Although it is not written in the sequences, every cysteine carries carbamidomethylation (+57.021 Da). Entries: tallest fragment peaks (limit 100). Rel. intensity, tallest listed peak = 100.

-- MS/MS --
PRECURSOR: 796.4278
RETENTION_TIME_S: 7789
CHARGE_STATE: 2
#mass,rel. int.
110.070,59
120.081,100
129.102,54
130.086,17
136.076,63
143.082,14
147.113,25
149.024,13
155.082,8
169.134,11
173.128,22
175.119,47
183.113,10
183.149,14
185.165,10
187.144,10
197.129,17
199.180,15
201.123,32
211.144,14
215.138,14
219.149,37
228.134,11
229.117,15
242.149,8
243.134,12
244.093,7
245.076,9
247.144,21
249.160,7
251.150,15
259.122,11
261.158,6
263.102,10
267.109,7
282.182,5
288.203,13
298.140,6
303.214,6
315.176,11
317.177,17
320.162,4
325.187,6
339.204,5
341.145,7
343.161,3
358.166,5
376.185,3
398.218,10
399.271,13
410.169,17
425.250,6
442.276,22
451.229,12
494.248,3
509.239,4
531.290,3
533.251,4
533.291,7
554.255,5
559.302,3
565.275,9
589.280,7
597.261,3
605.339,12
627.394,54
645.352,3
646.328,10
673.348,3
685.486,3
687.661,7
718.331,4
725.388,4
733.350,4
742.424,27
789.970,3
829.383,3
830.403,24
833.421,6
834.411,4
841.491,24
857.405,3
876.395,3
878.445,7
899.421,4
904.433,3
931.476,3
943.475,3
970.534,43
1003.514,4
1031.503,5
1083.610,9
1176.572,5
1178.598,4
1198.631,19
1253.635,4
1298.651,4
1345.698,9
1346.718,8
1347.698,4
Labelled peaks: 175.119 = y_1+, 442.276 = y_4+, 627.394 = y_6+, 742.424 = y_7+, 841.491 = y_8+, 970.534 = y_9+, 1083.610 = y_10+, 1198.631 = y_11+, 1345.698 = y_12+, 673.348 = y_12++, 247.144 = b_2+, 509.239 = b_4+, 425.250 = y_4-NH3+, 725.388 = y_7-NH3+, 733.350 = b_6-H2O+, 219.149 = a_2+, 376.185 = internal FDI, 410.169 = internal FFD, 120.081 = imm F
First choice: VFFDIEVDGKPLGR
Reliability: 0.99
Other contenders: none in contention
Formula: C74H114N18O21
Monoisotopic mass: 1590.8406 Da
Precursor error: +0.3 ppm
Share of listed intensity explained: 35%
Backbone bonds with an ion: 9 of 13
Observed mass: 1590.841 Da

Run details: This one is from Schistosoma mansoni. Recorded for this sample: material: male posterior third (back end); time: adult, 45 days after mouse infection; sex: male. Digest: trypsin.